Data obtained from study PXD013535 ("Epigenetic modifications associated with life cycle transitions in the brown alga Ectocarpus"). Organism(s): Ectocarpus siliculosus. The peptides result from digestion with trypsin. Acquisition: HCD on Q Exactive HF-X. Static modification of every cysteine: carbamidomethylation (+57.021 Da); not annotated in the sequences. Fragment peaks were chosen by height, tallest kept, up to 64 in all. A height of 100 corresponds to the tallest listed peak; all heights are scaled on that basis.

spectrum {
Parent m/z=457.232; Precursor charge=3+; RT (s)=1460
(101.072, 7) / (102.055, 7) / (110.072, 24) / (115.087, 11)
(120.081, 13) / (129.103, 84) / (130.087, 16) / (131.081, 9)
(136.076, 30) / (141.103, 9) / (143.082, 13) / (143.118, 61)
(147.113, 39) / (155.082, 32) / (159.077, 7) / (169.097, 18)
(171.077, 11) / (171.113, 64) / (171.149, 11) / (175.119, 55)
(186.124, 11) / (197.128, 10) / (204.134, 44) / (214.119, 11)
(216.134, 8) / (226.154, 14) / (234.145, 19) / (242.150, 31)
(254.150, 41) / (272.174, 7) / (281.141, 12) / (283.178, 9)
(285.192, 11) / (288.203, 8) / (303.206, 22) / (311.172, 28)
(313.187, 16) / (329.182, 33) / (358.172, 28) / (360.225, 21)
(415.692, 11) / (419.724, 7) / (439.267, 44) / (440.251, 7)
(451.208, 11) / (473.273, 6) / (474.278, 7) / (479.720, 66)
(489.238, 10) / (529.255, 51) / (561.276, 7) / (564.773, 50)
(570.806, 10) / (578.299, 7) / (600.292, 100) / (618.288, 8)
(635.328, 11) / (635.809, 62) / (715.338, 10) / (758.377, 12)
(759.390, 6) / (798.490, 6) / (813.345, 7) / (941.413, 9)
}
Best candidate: VAAAVGAGPDDRDR (0.99)
Modified residues: none
Theoretical neutral mass: 1368.6746 Da
Intensity explained: 48%
Cleavages seen: 9 of 13
Organism: Ectocarpus siliculosus
Identified fragments: 175.119 y1 +R, 561.276 y4 +DRD, 281.141 y4(2+), 415.692 y7(2+) +GPD, 451.208 y8(2+) +A, 479.720 y9(2+) +G, 529.255 y10(2+) +V, 564.773 y11(2+) +A, 600.292 y12(2+) +A, 635.809 y13(2+) +A, 171.113 b2 +VA, 242.150 b3 +A, 313.187 b4 +A, 813.345 y7-NH3, 941.413 y9-NH3, 143.118 a2, 285.192 a4, 115.087 int. AA-CO, 143.082 int. AA, 155.082 int. GP, 214.119 int. AAA